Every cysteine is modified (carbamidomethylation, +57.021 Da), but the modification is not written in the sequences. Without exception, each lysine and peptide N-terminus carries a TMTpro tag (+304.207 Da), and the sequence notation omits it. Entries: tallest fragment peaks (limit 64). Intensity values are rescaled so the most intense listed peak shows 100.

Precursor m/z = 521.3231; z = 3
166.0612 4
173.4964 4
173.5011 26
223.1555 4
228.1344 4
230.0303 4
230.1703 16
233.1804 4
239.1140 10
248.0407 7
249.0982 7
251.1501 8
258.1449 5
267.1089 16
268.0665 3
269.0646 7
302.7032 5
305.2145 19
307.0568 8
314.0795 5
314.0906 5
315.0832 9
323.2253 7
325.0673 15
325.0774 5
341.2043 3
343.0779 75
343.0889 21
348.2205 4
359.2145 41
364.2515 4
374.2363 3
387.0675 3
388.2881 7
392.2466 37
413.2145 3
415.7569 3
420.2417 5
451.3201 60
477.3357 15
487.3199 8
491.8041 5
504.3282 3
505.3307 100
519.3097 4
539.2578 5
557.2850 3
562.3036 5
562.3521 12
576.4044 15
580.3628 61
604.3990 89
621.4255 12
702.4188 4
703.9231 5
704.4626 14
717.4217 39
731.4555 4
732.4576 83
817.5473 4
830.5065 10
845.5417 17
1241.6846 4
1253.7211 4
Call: SLVQIHEK [tentative, 50%] or SIVQIHEK [tentative, 50%]
I/L variants: identical fragment masses.
Neutral mass: 1560.947 Da
Peak identities, assuming the first: 223.1555: internal IH-CO; 228.1344: internal VQ; 239.1140: internal HE-CO; 249.0982: internal HE-H2O; 251.1501: internal IH; 267.1089: internal HE; 305.2145: tag ion; 359.2145: y3++; 364.2515: a1; 392.2466: b1; 415.7569: y4++; 451.3201: y1; 477.3357: a2; 487.3199: b2-H2O; 491.8041: b6++; 505.3307: b2; 562.3521: y2-H2O; 576.4044: a3; 580.3628: y2; 604.3990: b3; 704.4626: a4; 717.4217: y3; 732.4576: b4; 817.5473: a5; 830.5065: y4; 845.5417: b5

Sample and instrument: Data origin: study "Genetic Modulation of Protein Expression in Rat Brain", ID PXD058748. Species of origin: Rattus norvegicus. The sample: material: whole brain. Cleavage enzyme: trypsin. Acquired on Orbitrap Fusion with HCD.